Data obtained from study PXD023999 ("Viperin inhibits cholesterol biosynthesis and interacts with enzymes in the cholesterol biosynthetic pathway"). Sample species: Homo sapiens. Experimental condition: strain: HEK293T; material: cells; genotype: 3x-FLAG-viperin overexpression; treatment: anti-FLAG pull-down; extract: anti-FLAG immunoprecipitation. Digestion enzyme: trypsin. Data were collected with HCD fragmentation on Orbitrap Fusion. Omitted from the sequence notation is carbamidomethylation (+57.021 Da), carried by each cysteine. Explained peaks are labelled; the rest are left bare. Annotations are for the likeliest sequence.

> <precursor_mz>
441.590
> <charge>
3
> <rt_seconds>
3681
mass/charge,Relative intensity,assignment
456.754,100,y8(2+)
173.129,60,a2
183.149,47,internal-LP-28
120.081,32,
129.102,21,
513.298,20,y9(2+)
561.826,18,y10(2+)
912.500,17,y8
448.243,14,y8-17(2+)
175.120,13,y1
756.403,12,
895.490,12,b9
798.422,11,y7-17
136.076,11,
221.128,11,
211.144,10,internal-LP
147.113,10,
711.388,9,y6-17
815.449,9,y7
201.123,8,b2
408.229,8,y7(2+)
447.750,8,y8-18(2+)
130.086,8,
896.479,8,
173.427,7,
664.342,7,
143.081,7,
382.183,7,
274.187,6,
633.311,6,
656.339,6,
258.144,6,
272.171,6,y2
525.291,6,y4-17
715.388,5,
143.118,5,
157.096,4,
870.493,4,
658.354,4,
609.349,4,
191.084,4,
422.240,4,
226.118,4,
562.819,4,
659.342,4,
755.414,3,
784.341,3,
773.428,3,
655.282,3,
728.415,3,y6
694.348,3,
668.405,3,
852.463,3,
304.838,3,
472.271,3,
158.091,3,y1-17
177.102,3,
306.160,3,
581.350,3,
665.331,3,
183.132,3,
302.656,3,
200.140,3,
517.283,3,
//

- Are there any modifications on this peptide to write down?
  No modification to report.

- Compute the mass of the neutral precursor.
  It comes to 1321.748 Da, via (m/z − 1.00728) × 3.

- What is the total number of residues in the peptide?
  Length: 12 residues.

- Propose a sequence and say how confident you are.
  SLPLPSSVNRPR, 0.99

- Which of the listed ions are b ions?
  b2 and b9.

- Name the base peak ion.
  Peak m/z 456.754 -> y8(2+): the last 8 residues (PSSVNRPR), charge 2+.

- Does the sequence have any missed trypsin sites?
  Count: 0.

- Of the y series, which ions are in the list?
  y1, y2, y6, y7, y8, y9 and y10.